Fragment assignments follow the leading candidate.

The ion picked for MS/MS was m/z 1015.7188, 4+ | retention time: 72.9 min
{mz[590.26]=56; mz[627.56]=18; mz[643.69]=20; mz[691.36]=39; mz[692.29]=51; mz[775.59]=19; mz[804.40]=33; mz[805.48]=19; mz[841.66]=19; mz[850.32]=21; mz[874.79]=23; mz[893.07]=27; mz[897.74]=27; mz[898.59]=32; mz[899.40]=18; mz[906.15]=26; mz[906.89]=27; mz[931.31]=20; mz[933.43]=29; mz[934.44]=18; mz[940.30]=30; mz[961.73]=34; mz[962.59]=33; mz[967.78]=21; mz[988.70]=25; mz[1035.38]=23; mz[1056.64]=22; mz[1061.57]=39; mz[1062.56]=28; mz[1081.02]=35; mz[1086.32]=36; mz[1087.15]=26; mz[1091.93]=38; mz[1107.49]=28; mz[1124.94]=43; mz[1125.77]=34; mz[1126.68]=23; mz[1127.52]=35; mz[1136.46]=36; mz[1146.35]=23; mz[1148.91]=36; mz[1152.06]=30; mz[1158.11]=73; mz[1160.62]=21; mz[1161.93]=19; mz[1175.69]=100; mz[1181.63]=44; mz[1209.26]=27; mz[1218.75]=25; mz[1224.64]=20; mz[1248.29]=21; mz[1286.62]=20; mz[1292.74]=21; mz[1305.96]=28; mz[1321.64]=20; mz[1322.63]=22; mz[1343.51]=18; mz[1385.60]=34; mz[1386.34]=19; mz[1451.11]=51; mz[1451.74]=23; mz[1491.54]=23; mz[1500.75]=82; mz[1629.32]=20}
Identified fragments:
m/z 590.26: y5
m/z 643.69: b11^2
m/z 691.36: y6
m/z 804.40: y7
m/z 805.48: y7 13C
m/z 850.32: b15^2
m/z 906.89: b16^2
m/z 933.43: y8
m/z 934.44: y8 13C
m/z 940.30: b8-NH3
m/z 1035.38: b18^2
m/z 1061.57: y9
m/z 1062.56: y9 13C
m/z 1091.93: b19^2
m/z 1124.94: y19^2
m/z 1160.62: y10
m/z 1248.29: b22-H2O^2
m/z 1286.62: b11
m/z 1385.60: b24^2
m/z 1451.11: b25^2
Best match: MEENQHSTAEELQATLQELSDQQQMVQELTAENEK - probable, 90%
Mods: none; Chemical formula: C165H267N47O68S2; Theoretical neutral mass: 4058.8321 Da; Precursor error: +3.4 ppm; Intensity explained: 31%; Backbone bonds with an ion: 12 of 34

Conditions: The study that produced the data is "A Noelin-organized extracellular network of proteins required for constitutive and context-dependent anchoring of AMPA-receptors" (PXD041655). Species listed for the study: Mus musculus and Rattus norvegicus. The sample: method: Orbitrap Elite, nanoLC-MS/MS, CID top-10, positive; genotype: Noelin-1 knockout; treatment: affinity purification with anti-Noelin-1 antibody (commercial). The peptides come from proteins digested with trypsin. Note that fragmentation was by CID. MS2 resolution: low (0.5 m/z tolerance).